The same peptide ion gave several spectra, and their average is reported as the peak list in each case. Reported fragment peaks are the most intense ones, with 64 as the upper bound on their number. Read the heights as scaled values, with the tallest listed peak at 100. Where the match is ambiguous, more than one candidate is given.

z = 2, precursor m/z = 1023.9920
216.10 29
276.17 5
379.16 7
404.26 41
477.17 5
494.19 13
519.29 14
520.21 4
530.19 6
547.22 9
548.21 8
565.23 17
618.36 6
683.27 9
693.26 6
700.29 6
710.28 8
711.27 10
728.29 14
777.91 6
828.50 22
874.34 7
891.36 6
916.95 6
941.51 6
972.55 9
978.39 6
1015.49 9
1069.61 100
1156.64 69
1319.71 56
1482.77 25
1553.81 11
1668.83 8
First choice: TNYDAYYSPGSPLVDTRK (high)
Modifications: none; Calculated mass: 2045.9694 Da; Matched intensity: 92%; Cleavages seen: 12 of 17; Order not shown by the fragments: T1-N2, G10-S11, P12-L13, T16-K18
Matched peaks: 404.26 -> y3+; 519.29 -> y4+; 618.36 -> y5+; 828.50 -> y7+; 972.55 -> y9+; 1069.61 -> y10+; 1156.64 -> y11+; 1319.71 -> y12+; 1482.77 -> y13+; 1553.81 -> y14+; 1668.83 -> y15+; 216.10 -> b2+; 379.16 -> b3+; 494.19 -> b4+; 565.23 -> b5+; 728.29 -> b6+; 891.36 -> b7+; 978.39 -> b8+; 477.17 -> b4-NH3+; 547.22 -> b5-H2O+; 548.21 -> b5-NH3+; 710.28 -> b6-H2O+; 711.27 -> b6-NH3+; 874.34 -> b7-NH3+; 700.29 -> a6+; 1015.49 -> p-NH3++

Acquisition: Taxonomy: Escherichia coli. How were the ions fragmented? By HCD.